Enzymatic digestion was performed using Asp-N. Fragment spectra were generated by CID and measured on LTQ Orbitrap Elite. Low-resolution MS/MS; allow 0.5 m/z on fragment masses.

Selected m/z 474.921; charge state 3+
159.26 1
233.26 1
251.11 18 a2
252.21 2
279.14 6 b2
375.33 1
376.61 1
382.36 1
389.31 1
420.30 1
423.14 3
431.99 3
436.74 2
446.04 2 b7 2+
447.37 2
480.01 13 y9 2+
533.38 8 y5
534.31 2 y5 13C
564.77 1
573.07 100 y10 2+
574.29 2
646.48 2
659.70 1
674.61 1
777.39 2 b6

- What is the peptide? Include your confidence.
  DYWGRVISRTLG (prob. 99%)

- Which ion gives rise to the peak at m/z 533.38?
  Ion: y5. m/z: 533.38. Corresponds to the last 5 residues (SRTLG), charge 1+.